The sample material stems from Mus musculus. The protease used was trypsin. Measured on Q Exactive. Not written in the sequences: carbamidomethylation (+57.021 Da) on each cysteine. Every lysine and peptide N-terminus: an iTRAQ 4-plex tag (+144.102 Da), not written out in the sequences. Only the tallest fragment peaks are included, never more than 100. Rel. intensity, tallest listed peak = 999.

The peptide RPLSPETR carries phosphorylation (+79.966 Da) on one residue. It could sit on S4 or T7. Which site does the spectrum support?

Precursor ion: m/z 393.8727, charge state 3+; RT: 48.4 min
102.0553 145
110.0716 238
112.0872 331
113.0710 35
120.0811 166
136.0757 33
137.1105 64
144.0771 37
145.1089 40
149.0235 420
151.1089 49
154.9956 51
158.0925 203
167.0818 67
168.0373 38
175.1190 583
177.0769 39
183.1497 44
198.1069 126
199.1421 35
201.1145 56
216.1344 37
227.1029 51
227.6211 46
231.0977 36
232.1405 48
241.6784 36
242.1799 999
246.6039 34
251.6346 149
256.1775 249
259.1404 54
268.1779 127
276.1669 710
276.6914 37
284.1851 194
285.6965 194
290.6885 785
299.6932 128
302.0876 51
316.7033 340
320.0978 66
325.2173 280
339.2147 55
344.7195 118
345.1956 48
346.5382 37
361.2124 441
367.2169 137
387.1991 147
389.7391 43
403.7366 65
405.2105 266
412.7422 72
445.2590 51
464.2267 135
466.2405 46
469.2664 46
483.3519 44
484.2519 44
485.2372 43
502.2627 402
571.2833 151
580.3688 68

The modification must be on S4, not on T7, to fit y2 at 276.1669, y3 at 405.2105 and y4 at 502.2627. RPLS[Phospho]PETR, with S4 as the site.

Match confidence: 0.99
Marked peaks: y1 = 175.12 | y2 = 276.17 | y3 = 405.21 | y4 = 502.26 | y4++ = 251.63 | b1++ = 151.11 | b3++ = 256.18 | y1-NH3 = 158.09 | y2-NH3 = 259.14 | y3-H2O = 387.20 | y4-H2O = 484.25 | y4-NH3 = 485.24 | y5-H3PO4 = 571.28 | b4-H3PO4 = 580.37 | b4-H3PO4++ = 290.69 | b5-H3PO4++ = 339.21 | b6-H3PO4++ = 403.74 | a3 = 483.35 | precursor-H3PO4+++ = 361.21 | internal-PE = 227.10 | internal-ET = 231.10 | immonium E = 102.06 | immonium R-NH3 = 112.09 | intact tag = 145.11